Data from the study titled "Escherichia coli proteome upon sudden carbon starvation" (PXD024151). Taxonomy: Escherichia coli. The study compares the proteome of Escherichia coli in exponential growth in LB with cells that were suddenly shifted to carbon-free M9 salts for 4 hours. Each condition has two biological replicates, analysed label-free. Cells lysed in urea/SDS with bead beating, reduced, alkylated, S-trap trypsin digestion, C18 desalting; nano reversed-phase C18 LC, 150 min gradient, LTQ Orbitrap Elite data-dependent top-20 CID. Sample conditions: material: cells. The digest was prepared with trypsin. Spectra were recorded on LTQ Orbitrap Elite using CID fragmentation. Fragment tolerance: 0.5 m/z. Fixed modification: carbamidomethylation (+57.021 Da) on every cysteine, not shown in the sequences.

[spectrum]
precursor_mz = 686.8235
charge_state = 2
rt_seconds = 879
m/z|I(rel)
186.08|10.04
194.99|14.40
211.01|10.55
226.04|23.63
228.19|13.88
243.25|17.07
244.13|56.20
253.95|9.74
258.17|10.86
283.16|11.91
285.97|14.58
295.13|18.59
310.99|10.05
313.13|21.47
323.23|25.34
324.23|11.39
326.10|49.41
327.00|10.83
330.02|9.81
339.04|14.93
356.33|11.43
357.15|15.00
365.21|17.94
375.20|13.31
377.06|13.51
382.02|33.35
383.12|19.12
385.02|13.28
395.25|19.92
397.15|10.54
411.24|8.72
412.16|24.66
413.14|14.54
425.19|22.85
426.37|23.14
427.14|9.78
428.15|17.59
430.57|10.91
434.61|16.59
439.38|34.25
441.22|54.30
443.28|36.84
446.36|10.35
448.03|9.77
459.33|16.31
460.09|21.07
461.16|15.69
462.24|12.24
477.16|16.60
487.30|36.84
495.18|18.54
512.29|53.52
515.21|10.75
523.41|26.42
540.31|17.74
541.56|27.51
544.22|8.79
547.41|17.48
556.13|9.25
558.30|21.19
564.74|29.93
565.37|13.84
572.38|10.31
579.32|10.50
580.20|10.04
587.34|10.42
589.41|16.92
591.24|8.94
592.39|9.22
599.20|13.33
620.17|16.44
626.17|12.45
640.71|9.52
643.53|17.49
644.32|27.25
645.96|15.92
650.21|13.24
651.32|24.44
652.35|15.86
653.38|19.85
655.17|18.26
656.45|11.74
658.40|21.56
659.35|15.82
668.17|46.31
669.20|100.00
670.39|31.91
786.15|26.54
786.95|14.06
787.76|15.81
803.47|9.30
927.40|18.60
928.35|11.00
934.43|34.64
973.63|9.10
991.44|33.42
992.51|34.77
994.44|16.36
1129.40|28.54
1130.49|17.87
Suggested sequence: MLHGM(+15.99)AEQGSAPK 95%
Elemental formula: C56H93N17O19S2
Calculated mass: 1371.6275 Da
Precursor error: +3.6 ppm
Explained intensity: 15%
Cleavages seen: 4 of 12
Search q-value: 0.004
Neutral mass: 1371.632 Da
Fragment annotation: {"y2": 244.13, "y6": 587.34, "y9": 934.43, "y10": 991.44, "b3": 382.02, "b4": 439.38, "b11": 1129.40, "y5-H2O": 441.22, "b11 13C": 1130.49}